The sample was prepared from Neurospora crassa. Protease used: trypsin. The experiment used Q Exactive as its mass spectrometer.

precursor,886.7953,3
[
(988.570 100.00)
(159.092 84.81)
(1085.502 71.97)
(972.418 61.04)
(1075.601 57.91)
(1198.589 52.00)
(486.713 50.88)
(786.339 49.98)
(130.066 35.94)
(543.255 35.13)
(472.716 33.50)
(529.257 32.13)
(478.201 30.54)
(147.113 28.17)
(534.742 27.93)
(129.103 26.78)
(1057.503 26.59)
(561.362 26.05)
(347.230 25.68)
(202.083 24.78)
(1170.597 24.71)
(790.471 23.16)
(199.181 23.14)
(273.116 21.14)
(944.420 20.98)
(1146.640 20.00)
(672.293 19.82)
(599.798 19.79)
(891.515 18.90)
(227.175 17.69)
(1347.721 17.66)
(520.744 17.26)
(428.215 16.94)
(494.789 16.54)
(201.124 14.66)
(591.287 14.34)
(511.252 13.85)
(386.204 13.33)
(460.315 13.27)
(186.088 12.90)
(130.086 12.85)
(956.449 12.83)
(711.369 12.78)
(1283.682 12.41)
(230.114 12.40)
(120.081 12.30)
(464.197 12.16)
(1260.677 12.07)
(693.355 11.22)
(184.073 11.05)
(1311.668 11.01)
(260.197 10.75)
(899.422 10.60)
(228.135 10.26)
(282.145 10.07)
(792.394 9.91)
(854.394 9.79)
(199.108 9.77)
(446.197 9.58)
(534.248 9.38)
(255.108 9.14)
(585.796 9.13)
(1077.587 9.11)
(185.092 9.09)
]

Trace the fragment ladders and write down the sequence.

The precursor at m/z 886.7953, charge 3+, has a neutral mass of 2657.364 Da.

The y series is read from the C-terminus and starts from water plus a proton (19.018):
y1 147.113: +128.095 = K
y2 260.197: +113.084 = L/I
y3 347.230: +87.033 = S
y4 460.315: +113.085 = L/I
y5 561.362: +101.047 = T
y7 790.471: +229.109 = possibly Q + T (order not shown)
y8 891.515: +101.044 = T
y9 988.570: +97.055 = P
y10 1075.601: +87.031 = S
y11 1146.640: +71.039 = A
y12 1260.677: +114.037 = N
y13 1347.721: +87.044 = S
Subtract the last y ion from the whole peptide (MH+): 1310.65 = an unassigned stretch

In the b series, reading runs from the N-terminus and begins at a proton (1.007):
b? 446.197: +445.190 = an unassigned stretch
b? 543.255: +97.058 = P
b? 672.293: +129.038 = E
b? 786.339: +114.046 = N
b? 972.418: +186.079 = W
b? 1085.502: +113.084 = L/I
b? 1198.589: +113.087 = L/I
b? 1311.668: +113.079 = L/I

From these steps alone: [445.190 Da]PENWLLLSNASPT[229.109 Da]TLSLK. L is written for L/I.

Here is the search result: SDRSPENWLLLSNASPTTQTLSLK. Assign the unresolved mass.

SDRS accounts for the 445.190 gap (calc. 445.192).
TQ accounts for the 229.109 gap (calc. 229.106).
The peptide's calculated mass is 2657.366 Da.

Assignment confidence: firm, 99%
Fragment matches:
mz,ion
147.113,y1 +K
260.197,y2 +L
347.230,y3 +S
460.315,y4 +L
561.362,y5 +T
790.471,y7 +TQ
891.515,y8 +T
988.570,y9 +P
494.789,y9(2+)
1075.601,y10 +S
1146.640,y11 +A
1260.677,y12 +N
1347.721,y13 +S
446.197,b4
543.255,b5 +P
672.293,b6 +E
786.339,b7 +N
972.418,b8 +W
486.713,b8(2+)
1085.502,b9 +L
1198.589,b10 +L
599.798,b10(2+)
1311.668,b11 +L
792.394,b14(2+) +SNA
129.103,y1-H2O
130.086,y1-NH3
478.201,b8-NH3(2+)
534.248,b9-H2O(2+)
534.742,b9-NH3(2+)
591.287,b10-NH3(2+)
944.420,a8
1057.503,a9
1170.597,a10
1283.682,a11
184.073,internal-SN-H2O
185.092,internal-SP
186.088,internal-NA
199.108,internal-PT
199.181,internal-LL-CO
201.124,internal-LS
202.083,internal-SN
227.175,internal-LL
230.114,internal-TQ
386.204,internal-LSNA
428.215,internal-PTTQ
159.092,imm. W